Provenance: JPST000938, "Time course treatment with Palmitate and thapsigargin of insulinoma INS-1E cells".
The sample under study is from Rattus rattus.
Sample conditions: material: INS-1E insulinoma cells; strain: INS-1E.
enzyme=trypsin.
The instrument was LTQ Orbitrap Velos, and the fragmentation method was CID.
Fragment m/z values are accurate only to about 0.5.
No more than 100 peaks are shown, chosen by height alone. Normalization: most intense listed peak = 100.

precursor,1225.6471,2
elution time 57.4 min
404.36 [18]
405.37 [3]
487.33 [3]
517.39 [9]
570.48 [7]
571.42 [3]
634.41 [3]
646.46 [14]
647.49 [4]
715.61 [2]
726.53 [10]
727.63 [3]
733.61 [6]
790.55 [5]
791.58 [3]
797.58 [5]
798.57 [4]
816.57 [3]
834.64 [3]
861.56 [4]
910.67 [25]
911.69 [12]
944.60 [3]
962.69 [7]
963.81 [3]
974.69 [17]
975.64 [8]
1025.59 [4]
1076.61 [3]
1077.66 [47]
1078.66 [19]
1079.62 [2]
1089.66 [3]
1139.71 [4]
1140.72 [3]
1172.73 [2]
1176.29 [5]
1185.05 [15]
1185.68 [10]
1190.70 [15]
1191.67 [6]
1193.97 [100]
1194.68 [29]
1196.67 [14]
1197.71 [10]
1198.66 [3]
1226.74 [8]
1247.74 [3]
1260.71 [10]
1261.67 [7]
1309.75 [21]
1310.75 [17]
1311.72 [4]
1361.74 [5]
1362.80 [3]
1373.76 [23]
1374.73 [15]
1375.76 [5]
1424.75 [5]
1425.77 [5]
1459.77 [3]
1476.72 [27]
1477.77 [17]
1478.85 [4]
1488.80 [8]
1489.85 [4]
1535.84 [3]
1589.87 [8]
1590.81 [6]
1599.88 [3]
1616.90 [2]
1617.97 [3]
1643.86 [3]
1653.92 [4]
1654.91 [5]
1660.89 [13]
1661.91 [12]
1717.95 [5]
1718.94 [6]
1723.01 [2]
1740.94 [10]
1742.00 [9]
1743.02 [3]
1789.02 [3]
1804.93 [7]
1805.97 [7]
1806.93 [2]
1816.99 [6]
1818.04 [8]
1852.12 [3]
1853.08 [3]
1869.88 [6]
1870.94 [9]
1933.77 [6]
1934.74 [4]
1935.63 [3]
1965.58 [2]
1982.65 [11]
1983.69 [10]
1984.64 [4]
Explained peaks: b7 1077.66 | b11 1476.72 | y13 1373.76 | b7 iso1 1078.66 | b1 404.36 | y9 974.69 | b11 iso1 1477.77 | y13 iso1 1374.73 | b8 1190.70 | b3 646.46 | b13 1660.89 | b13 iso1 1661.91 | y12 1260.71 | y11-H2O 1185.68 | b2 517.39 | b15 iso1 1818.04 | y9 iso1 975.64 | y14 1488.80 | b12 1589.87 | y12 iso1 1261.67 | b6 962.69 | y17 iso1 1805.97 | y17 1804.93 | b15 1816.99 | b12 iso1 1590.81 | b8 iso1 1191.67 | y7 790.55 | b10 1361.74 | y14 iso1 1489.85 | b3 iso1 647.49 | y8 861.56 | y5 634.41 | y15-NH3 1599.88 | b5-H2O 816.57 | y4 487.33 | b10 iso1 1362.80 | b9 1247.74 | b1 iso1 405.37 | y10 1089.66 | b6 iso1 963.81 | b13-NH3 1643.86 | a15 1789.02 | b5 834.64 | b6-H2O 944.60 | b11-NH3 1459.77 | b8-H2O 1172.73 | y15 1616.90
Peptide: (itraq8)-VIESTQDLGNDLAGVM(ox)ALQR - 99%
Modified residues: an iTRAQ 8-plex tag on the N-terminus and oxidation on M16 | Calculated monoisotopic mass: 2449.2789 Da | Mass error: +0.3 ppm | Explained intensity: 47% | Bond coverage: 14 of 19 | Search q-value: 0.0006 | Protein match: Spectrin beta chain (Sptbn1, A6JQC5) | Order not fixed by the main ion series: S4-T5, G14-V15, A17-R20